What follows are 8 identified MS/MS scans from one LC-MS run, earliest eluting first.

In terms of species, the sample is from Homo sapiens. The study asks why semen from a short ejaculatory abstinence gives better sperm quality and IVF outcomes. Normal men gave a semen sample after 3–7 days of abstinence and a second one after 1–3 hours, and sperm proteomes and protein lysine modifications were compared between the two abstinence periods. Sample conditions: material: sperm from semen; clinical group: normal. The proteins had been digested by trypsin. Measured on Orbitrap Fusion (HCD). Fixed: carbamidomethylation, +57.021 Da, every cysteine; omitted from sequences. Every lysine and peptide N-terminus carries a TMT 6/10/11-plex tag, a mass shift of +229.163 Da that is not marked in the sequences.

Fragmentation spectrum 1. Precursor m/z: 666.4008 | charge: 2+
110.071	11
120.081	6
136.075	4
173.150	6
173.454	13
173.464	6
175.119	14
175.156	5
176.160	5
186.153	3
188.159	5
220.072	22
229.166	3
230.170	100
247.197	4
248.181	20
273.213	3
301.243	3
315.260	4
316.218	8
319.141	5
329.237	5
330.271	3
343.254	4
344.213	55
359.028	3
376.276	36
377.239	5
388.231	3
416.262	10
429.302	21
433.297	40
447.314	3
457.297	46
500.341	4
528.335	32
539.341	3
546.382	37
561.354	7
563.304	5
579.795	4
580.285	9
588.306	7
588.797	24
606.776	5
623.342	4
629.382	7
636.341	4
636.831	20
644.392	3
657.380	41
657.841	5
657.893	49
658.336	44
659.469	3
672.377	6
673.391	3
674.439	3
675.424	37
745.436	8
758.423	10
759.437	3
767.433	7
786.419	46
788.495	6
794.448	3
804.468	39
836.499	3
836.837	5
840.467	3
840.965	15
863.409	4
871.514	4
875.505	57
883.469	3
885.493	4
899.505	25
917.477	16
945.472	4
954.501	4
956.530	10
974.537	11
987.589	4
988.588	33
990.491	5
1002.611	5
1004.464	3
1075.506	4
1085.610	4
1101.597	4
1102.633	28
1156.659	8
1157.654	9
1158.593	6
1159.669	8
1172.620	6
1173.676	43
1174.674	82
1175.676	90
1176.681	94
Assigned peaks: tag ion at 230.170 | a1 at 316.218 | b1 at 344.213 | y1 at 376.276 | a2 at 429.302 | y2 at 433.297 | b2 at 457.297 | a3 at 500.341 | b3 at 528.335 | y3 at 546.382 | a4 at 629.382 | b4 at 657.380 | p-NH3 2+ at 657.893 | y4 at 675.424 | a5 at 758.423 | b5 at 786.419 | y5 at 804.468 | a6 at 871.514 | y6 at 875.505 | b6 at 899.505 | b7 at 956.530 | y7 at 988.588
Interpretation: NLAEELGK [99%]
Monoisotopic mass: 1330.7862 Da | Share of listed intensity explained: 47% | Protein: Protein disulfide-isomerase-like protein of the testis (PDILT, Q8N807)

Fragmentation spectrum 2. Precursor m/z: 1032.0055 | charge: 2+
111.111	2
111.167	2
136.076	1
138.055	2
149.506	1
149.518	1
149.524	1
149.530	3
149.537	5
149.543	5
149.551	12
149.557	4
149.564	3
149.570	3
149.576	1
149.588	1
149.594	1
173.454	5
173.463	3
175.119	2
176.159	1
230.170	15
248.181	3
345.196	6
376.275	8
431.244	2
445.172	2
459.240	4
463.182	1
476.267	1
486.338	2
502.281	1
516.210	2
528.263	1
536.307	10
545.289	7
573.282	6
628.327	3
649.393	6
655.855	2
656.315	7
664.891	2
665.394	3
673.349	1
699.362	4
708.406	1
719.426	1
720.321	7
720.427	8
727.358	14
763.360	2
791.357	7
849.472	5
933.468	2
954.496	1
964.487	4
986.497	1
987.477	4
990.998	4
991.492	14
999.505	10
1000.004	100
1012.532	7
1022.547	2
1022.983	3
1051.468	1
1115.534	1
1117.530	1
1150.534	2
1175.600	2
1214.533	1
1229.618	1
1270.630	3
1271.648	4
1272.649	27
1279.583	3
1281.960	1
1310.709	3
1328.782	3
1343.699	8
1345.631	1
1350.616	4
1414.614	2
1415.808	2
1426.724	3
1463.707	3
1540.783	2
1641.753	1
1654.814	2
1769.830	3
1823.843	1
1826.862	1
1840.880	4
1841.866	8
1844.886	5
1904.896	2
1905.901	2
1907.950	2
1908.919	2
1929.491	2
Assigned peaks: immonium Y at 136.076 | tag ion at 230.170 | b1 at 345.196 | y1 at 376.275 | a2 at 431.244 | b2 at 459.240 | y2 at 536.307 | a3 at 545.289 | b3 at 573.282 | y3 at 649.393 | b4-CH4SO at 656.315 | b4 at 720.321 | y4 at 720.427 | b5-CH4SO at 727.358 | a5 at 763.360 | b5 at 791.357 | y5 at 849.472 | b7-CH4SO at 987.477 | p-CH4SO 2+ at 1000.004 | y6 at 1012.532 | p-H2O 2+ at 1022.983 | b7 at 1051.468 | b8-CH4SO at 1150.534 | y7 at 1175.600 | b8 at 1214.533 | y8 at 1272.649 | b9-CH4SO at 1279.583 | y9 at 1343.699 | b10-CH4SO at 1350.616 | b10 at 1414.614 | y10-CH4SO at 1426.724 | b11-CH4SO at 1463.707 | y12-CH4SO at 1654.814
Interpretation: DNNM(+15.99)APYYEALCK [99%]
Monoisotopic mass: 2061.9905 Da | Share of listed intensity explained: 61% | Protein: 26S proteasome non-ATPase regulatory subunit 6 (PSMD6, Q15008)

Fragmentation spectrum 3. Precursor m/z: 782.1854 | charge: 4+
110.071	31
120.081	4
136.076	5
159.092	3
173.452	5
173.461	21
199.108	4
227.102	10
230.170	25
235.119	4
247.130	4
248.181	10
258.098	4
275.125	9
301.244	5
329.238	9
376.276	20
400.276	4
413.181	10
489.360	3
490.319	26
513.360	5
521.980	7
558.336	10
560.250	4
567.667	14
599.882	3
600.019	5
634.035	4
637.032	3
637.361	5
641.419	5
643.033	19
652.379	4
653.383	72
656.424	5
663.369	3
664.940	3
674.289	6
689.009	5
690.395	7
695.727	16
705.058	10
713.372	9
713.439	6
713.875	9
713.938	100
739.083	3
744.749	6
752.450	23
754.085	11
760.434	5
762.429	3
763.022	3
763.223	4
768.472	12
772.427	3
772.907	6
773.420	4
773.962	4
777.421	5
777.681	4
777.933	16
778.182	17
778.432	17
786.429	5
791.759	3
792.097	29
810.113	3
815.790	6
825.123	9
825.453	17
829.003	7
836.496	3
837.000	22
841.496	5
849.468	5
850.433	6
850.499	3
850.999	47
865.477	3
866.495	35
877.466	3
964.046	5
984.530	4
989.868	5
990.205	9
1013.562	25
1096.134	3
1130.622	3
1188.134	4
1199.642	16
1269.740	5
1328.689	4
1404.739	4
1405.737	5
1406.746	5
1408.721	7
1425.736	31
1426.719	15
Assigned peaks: immonium H at 110.071 | immonium F at 120.081 | immonium Y at 136.076 | immonium W at 159.092 | internal PE-CO at 199.108 | internal PE at 227.102 | tag ion at 230.170 | internal HP at 235.119 | internal HH-CO at 247.130 | internal HH at 275.125 | a1 at 301.244 | b1 at 329.238 | y1 at 376.276 | b2 at 400.276 | internal PEW at 413.181 | y2 at 490.319 | b3 at 513.360 | b10 3+ at 521.980 | internal PEWF at 560.250 | b11 3+ at 567.667 | b7 2+ at 599.882 | b12 3+ at 600.019 | b4 at 641.419 | b13 3+ at 643.033 | y3 at 653.383 | b8 2+ at 656.424 | internal PEWFN at 674.289 | b14 3+ at 705.058 | y9 2+ at 713.372 | y9 2+ M+1 at 713.875 | b9 2+ at 713.938 | y4 at 752.450 | b15 3+ at 754.085 | p-H2O 4+ at 777.681 | p-NH3 4+ at 777.933 | p-NH3 4+ M+1 at 778.182 | p-NH3 4+ M+2 at 778.432 | b16 3+ at 792.097 | b17 3+ at 825.123 | b17 3+ M+1 at 825.453 | b6 at 841.496 | y5-NH3 at 849.468 | y11 2+ at 850.433 | b11 2+ at 850.999 | y5 at 866.495 | b13 2+ at 964.046 | y6 at 1013.562 | b15 2+ at 1130.622 | y7 at 1199.642 | y8 at 1328.689 | y9-NH3 at 1408.721 | y9 at 1425.736
Interpretation: VALQAEKLDHHPEWFNVYNK [99%]
Monoisotopic mass: 3124.7067 Da | Share of listed intensity explained: 73% | Protein: Pterin-4-alpha-carbinolamine dehydratase (PCBD1, P61457)

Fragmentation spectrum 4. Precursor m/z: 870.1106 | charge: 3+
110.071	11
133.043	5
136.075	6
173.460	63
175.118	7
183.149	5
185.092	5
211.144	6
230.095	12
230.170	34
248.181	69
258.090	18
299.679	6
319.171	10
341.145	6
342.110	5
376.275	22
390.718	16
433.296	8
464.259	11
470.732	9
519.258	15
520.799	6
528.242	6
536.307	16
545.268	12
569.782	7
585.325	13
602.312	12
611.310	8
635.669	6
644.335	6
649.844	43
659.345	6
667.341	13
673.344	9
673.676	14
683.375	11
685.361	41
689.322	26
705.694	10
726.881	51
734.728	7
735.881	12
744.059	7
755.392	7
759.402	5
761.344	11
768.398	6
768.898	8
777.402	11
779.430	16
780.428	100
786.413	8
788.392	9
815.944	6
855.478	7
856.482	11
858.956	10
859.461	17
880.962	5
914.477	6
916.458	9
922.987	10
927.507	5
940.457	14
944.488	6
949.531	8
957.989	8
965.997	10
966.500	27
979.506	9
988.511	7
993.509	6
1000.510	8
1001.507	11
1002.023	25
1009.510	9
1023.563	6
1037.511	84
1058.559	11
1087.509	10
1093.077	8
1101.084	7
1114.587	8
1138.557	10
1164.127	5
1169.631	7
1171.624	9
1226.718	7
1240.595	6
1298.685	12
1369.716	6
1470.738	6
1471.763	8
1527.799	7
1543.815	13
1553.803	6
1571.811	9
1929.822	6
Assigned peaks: immonium C(cam) at 133.043 | internal PC-CO at 230.095 | tag ion at 230.170 | internal PC at 258.090 | b3 2+ at 299.679 | y1 at 376.275 | y4 2+ at 390.718 | b6 2+ at 464.259 | y5 2+ at 470.732 | y6 2+ at 519.258 | b7 2+ at 520.799 | y2 at 536.307 | y7 2+ at 569.782 | b8 2+ at 585.325 | b9 2+ at 649.844 | y3 at 683.375 | b10 2+ at 685.361 | b11-H2O 2+ at 726.881 | b11 2+ at 735.881 | b12-H2O 2+ at 777.402 | y4 at 780.428 | b12 2+ at 786.413 | b6 at 927.507 | y5 at 940.457 | b7-NH3 at 1023.563 | y6 at 1037.511 | y7 at 1138.557 | b8 at 1169.631 | b9 at 1298.685 | b10 at 1369.716 | a12 at 1543.815 | b12-H2O at 1553.803 | b12 at 1571.811
Interpretation: RPDISEIEEATTPCPFCK [99%]
Monoisotopic mass: 2607.3079 Da | Share of listed intensity explained: 47% | Protein: WD repeat-containing protein 19 (WDR19, Q8NEZ3)

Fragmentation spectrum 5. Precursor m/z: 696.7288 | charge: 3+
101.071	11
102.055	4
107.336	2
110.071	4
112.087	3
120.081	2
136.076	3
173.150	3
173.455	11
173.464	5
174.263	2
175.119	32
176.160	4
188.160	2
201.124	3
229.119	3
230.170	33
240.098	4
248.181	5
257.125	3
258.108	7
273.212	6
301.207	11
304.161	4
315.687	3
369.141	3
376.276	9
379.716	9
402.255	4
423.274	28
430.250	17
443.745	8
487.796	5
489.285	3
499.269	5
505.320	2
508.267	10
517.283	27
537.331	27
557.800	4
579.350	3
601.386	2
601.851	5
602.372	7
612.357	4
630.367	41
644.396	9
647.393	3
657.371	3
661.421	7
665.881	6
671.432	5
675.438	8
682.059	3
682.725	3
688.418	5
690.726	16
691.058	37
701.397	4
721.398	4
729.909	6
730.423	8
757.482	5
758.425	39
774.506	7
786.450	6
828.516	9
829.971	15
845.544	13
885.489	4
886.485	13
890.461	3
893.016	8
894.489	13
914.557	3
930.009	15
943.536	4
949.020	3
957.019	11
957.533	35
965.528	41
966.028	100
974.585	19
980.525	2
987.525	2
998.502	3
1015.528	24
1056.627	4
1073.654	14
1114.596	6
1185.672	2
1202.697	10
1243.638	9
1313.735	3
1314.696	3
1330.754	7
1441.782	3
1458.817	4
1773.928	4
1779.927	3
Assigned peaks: immonium Q at 101.071 | immonium E at 102.055 | immonium R-NH3 at 112.087 | y1 at 175.119 | internal SL at 201.124 | internal EV at 229.119 | tag ion at 230.170 | internal QE-H2O at 240.098 | internal QQ at 257.125 | internal QE at 258.108 | a1 at 273.212 | b1 at 301.207 | y2 at 304.161 | a2 at 402.255 | y5 2+ at 423.274 | b2 at 430.250 | y6 2+ at 487.796 | a3 at 489.285 | b3-H2O at 499.269 | b3 at 517.283 | y7 2+ at 537.331 | y8 2+ at 601.851 | a4 at 602.372 | b4-H2O at 612.357 | b4 at 630.367 | y3-NH3 at 644.396 | y9-NH3 2+ at 657.371 | y3 at 661.421 | y9 2+ at 665.881 | internal EALK at 671.432 | p-H2O 3+ at 690.726 | p-NH3 3+ at 691.058 | y10-NH3 2+ at 721.398 | y10 2+ at 729.909 | y4-NH3 at 757.482 | b5 at 758.425 | y4 at 774.506 | y11 2+ at 786.450 | y5-NH3 at 828.516 | y12 2+ at 829.971 | y5 at 845.544 | y13-H2O 2+ at 885.489 | b6 at 886.485 | b12 2+ at 893.016 | y13 2+ at 894.489 | b13-NH3 2+ at 949.020 | b13 2+ at 957.533 | y6 at 974.585 | b7-NH3 at 998.502 | b7 at 1015.528 | y7-NH3 at 1056.627 | y7 at 1073.654 | b8 at 1114.596 | y8-NH3 at 1185.672 | y8 at 1202.697 | b9 at 1243.638 | y9-NH3 at 1313.735 | y9 at 1330.754 | y10-NH3 at 1441.782 | y10 at 1458.817
Interpretation: AESLQQEVEALKER [99%]
Monoisotopic mass: 2087.1628 Da | Share of listed intensity explained: 67% | Protein: Dynactin subunit 1 (DCTN1, Q14203)

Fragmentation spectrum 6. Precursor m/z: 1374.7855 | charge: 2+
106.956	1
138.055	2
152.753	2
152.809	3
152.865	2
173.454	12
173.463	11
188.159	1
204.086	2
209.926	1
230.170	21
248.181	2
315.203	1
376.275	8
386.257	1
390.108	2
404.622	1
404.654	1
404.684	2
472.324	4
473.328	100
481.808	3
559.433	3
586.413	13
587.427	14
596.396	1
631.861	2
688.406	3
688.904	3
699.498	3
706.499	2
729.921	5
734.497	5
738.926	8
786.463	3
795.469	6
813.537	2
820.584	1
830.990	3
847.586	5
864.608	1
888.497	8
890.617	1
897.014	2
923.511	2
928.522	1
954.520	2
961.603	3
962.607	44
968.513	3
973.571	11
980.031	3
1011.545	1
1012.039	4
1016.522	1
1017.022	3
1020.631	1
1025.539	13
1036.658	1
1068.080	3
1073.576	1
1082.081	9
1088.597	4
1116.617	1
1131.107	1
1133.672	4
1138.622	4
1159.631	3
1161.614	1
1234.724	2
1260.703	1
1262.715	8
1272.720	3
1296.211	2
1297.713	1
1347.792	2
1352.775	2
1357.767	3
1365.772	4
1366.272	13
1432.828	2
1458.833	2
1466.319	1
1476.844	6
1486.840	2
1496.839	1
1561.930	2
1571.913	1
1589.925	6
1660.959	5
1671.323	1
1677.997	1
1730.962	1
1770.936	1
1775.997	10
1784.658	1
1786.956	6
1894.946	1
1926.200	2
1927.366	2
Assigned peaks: tag ion at 230.170 | y1 at 376.275 | internal DCN at 390.108 | y2 at 473.328 | a1 at 559.433 | y3 at 586.413 | b1 at 587.427 | y4 at 699.498 | a2 at 706.499 | b9-H2O 2+ at 729.921 | b2 at 734.497 | b9 2+ at 738.926 | b10-H2O 2+ at 786.463 | b10 2+ at 795.469 | y5 at 813.537 | b11 2+ at 830.990 | b3 at 847.586 | b12 2+ at 888.497 | b4 at 962.607 | b13 2+ at 968.513 | y6 at 973.571 | b14-H2O 2+ at 1016.522 | b14-NH3 2+ at 1017.022 | b14 2+ at 1025.539 | b15-NH3 2+ at 1073.576 | b15 2+ at 1082.081 | y7 at 1088.597 | b6 at 1133.672 | b16 2+ at 1138.622 | y8 at 1159.631 | a7 at 1234.724 | b7 at 1262.715 | y9 at 1272.720 | p-H2O 2+ at 1365.772 | p-NH3 2+ at 1366.272 | b9-H2O at 1458.833 | b9 at 1476.844 | y11 at 1486.840 | a10 at 1561.930 | b10-H2O at 1571.913 | b10 at 1589.925 | b11 at 1660.959 | b12 at 1775.997 | y14 at 1786.956
Interpretation: KFLDGNELTLADCNLLPK [99%]
Monoisotopic mass: 2747.5500 Da | Share of listed intensity explained: 77% | Protein: Chloride intracellular channel protein 1 (CLIC1, O00299)

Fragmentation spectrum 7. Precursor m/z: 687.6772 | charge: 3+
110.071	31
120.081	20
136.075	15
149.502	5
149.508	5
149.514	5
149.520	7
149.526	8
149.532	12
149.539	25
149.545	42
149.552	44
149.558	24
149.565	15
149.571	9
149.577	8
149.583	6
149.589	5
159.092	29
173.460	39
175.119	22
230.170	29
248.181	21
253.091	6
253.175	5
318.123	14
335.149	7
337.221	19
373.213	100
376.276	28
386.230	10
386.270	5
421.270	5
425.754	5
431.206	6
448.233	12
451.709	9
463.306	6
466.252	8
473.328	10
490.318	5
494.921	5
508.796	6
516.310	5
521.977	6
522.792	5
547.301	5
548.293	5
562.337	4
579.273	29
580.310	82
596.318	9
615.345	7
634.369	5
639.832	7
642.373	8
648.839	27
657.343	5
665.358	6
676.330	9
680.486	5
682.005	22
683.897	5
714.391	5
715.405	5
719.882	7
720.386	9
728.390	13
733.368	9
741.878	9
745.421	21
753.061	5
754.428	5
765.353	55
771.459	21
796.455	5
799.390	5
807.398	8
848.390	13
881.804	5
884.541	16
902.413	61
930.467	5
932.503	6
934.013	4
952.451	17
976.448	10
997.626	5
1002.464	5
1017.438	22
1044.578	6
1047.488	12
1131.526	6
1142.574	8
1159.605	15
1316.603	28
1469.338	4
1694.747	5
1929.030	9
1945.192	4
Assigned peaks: immonium H at 110.071 | immonium F at 120.081 | immonium W at 159.092 | y1 at 175.119 | tag ion at 230.170 | internal DH at 253.091 | y2-NH3 at 318.123 | y2 at 335.149 | b4 2+ at 373.213 | b1 at 386.270 | y3-NH3 at 431.206 | y3 at 448.233 | y6 2+ at 451.709 | b5 2+ at 466.252 | b2-NH3 at 516.310 | b6 2+ at 522.792 | y4 at 579.273 | b7 2+ at 580.310 | b8-H2O 2+ at 639.832 | b8 2+ at 648.839 | p-NH3 3+ at 682.005 | b4-NH3 at 728.390 | b9-NH3 2+ at 733.368 | b9 2+ at 741.878 | b4 at 745.421 | y5 at 765.353 | b10 2+ at 807.398 | y6 at 902.413 | y7 at 1017.438 | b6 at 1044.578 | b7-NH3 at 1142.574 | b7 at 1159.605 | y9 at 1316.603
Interpretation: RFPDWLDHWMLCR [99%]
Monoisotopic mass: 2060.0076 Da | Share of listed intensity explained: 52% | Protein: Metalloreductase STEAP4 (STEAP4, Q687X5)

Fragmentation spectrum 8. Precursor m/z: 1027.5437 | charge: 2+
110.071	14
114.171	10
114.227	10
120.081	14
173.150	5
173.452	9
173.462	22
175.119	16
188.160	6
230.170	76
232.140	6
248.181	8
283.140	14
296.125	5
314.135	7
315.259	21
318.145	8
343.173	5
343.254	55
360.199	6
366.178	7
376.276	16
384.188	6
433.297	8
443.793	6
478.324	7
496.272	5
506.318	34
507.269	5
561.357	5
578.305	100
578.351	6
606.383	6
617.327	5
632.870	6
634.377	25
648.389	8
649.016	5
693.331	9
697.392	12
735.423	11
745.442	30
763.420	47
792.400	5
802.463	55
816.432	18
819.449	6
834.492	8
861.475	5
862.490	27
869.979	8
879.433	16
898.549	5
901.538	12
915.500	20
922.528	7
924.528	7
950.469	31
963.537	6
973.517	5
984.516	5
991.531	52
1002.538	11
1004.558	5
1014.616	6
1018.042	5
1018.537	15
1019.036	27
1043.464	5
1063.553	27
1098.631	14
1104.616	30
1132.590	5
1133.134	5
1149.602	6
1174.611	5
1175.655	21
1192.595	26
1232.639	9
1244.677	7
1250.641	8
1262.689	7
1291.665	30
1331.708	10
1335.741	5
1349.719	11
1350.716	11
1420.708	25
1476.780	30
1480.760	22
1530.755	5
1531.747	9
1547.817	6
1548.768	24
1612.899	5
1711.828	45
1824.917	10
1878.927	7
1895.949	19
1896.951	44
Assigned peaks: immonium F at 120.081 | y1 at 175.119 | tag ion at 230.170 | y2 at 232.140 | a1 at 315.259 | y3-NH3 at 343.173 | b1 at 343.254 | y3 at 360.199 | a2 at 478.324 | b2 at 506.318 | y4 at 507.269 | y5 at 578.305 | a3 at 606.383 | b3 at 634.377 | y6 at 693.331 | a4 at 735.423 | b4 at 763.420 | y7 at 792.400 | a5 at 834.492 | b5 at 862.490 | y8 at 879.433 | y9 at 950.469 | a6 at 963.537 | b6-H2O at 973.517 | b6 at 991.531 | p-H2O 2+ at 1018.537 | p-NH3 2+ at 1019.036 | y10 at 1063.553 | b7 at 1104.616 | b8 at 1175.655 | y11 at 1192.595 | b9-H2O at 1244.677 | b9 at 1262.689 | y12 at 1291.665 | y13 at 1420.708 | b11 at 1476.780 | y14-H2O at 1530.755 | y14-NH3 at 1531.747 | b12 at 1547.817 | y14 at 1548.768 | y15 at 1711.828
Interpretation: LYQEVEIASVDAFQGR [99%]
Monoisotopic mass: 2053.0683 Da | Share of listed intensity explained: 60% | Protein: Regulator of nonsense transcripts 1 (UPF1, Q92900)